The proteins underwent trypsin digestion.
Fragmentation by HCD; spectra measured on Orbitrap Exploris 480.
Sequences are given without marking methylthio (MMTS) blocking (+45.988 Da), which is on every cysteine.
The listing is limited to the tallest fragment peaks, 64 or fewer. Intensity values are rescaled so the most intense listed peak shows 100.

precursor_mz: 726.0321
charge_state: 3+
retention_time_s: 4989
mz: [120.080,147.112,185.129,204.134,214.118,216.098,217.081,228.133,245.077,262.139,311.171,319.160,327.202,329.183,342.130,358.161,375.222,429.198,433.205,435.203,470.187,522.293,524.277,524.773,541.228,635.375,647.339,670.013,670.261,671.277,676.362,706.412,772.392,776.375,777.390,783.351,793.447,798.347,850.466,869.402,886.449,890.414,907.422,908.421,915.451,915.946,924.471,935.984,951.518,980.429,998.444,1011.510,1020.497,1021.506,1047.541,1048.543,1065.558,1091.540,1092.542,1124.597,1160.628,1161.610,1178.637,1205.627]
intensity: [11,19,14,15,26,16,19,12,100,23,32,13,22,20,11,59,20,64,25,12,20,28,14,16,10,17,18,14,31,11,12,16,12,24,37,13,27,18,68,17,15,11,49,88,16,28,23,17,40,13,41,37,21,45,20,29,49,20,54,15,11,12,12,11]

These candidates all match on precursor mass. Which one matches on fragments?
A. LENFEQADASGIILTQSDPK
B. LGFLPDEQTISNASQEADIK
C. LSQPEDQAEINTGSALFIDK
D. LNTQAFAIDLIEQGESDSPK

(C)

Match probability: 0.99
Explained peaks: 120.080 F immonium; 147.112 y1; 216.098 internal-GSA; 262.139 y2; 311.171 b3-H2O; 329.183 b3; 342.130 internal-PED; 375.222 y3; 470.187 internal-QPED; 522.293 y4; 524.277 y10-H2O²⁺; 524.773 y10-NH3²⁺; 541.228 internal-PEDQA; 635.375 y5; 706.412 y6; 793.447 y7; 850.466 y8; 869.402 b8; 915.451 y17-H2O²⁺; 915.946 y17-NH3²⁺; 924.471 y17²⁺; 951.518 y9; 980.429 b9-H2O; 998.444 b9; 1047.541 y10-H2O; 1048.543 y10-NH3; 1065.558 y10; 1160.628 y11-H2O; 1161.610 y11-NH3; 1178.637 y11
Probably co-isolated: VNLLSFTGSTQVGK (2+, m/z 725.90): 204.134 y2; 214.118 b2; 327.202 b3; 676.362 y7; 1011.510 y10; 1124.597 y11